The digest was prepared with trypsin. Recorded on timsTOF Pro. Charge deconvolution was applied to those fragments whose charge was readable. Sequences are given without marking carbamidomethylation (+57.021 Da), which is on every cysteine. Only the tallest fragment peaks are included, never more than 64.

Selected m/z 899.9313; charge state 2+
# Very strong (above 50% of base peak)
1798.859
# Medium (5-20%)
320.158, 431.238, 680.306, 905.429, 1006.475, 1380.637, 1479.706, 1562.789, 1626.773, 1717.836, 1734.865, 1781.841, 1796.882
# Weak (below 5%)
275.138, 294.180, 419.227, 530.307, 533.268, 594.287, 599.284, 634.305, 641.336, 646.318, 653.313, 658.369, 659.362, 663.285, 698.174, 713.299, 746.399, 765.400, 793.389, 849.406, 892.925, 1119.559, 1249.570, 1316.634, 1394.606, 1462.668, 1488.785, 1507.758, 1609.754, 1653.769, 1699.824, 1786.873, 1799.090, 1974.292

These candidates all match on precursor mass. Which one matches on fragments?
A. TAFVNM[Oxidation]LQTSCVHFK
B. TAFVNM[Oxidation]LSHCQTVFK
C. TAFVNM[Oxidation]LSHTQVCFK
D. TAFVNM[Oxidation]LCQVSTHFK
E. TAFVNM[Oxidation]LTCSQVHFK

E - TAFVNM[Oxidation]LTCSQVHFK. For the b and y ions, the match counts are 14 for A, 12 for B, 12 for C, 13 for D and 16 for E.

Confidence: secure, 99%
Peaks accounted for: 294.18: y2, 320.16: b3, 419.23: b4, 431.24: y3, 530.31: y4, 533.27: b5, 641.34: y5-NH3, 658.37: y5, 663.29: b6-NH3, 680.31: b6, 765.40: a7, 793.39: b7, 849.41: y14 2+, 905.43: y7, 1006.48: y8, 1119.56: y9, 1249.57: y10-NH3, 1316.63: y11-CH4SO, 1380.64: y11, 1462.67: y12-NH3, 1479.71: y12, 1609.75: y13-NH3, 1626.77: y13, 1798.86: precursor